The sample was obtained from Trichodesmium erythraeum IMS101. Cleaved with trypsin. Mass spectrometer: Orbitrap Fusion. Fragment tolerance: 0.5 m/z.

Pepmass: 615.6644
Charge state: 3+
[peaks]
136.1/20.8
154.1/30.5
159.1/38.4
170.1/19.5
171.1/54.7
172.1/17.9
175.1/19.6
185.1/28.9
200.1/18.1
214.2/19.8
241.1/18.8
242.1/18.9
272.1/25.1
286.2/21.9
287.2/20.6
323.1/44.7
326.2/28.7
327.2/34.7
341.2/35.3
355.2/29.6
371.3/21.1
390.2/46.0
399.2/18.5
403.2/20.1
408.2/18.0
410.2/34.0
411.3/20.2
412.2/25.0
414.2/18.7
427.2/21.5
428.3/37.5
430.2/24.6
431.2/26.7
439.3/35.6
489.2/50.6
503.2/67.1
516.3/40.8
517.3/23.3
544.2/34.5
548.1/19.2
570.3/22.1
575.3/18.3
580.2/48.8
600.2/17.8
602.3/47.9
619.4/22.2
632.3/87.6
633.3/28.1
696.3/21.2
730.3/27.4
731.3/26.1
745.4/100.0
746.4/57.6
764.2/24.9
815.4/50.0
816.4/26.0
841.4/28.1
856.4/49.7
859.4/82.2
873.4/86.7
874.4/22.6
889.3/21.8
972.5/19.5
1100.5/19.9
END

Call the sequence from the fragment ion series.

A neutral mass of 1843.971 Da follows from the precursor at m/z 615.6644 with charge 3+.

The y series goes from the C-terminus, and its starting value is water plus a proton (19.018):
y1 175.1: +156.1 = R
y3 390.2: +215.1 = a mass that would fit K/Q + S, or N + T
y4 503.2: +113.0 = L/I
y5 632.3: +129.1 = E
y6 745.4: +113.1 = L/I
y7 873.4: +128.0 = K/Q
MH+ - last y ion: 971.6 = residues left unassigned

The b series goes from the N-terminus, and its starting value is a proton (1.007):
b? 489.2: +488.2 = residues left unassigned
b? 602.3: +113.1 = L/I
b? 730.3: +128.0 = K/Q
b? 859.4: +129.1 = E
b? 972.5: +113.1 = L/I
b? 1100.5: +128.0 = K/Q

What the steps support is [488.2]L(K/Q)EL(K/Q)LEL[215.1]R; they leave the rest open. L = Leu or Ile.

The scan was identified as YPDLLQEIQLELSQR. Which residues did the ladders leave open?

- YPDL: calculated 488.227, observed 488.2
- SQ: calculated 215.091, observed 215.1
The whole peptide comes to 1843.968 Da, against 1843.971 measured.

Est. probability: 0.99
Matched peaks:
745.4: y6
632.3: y5
873.4: y7
859.4: b7
503.2: y4
746.4: y6 isotope
489.2: b4
602.3: b5
390.2: y3
841.4: y14^2+ or b7-H2O
633.3: y5 isotope
730.3: b6
430.2: b7^2+
874.4: y7 isotope
136.1: imm Y
1100.5: b9
175.1: y1
972.5: b8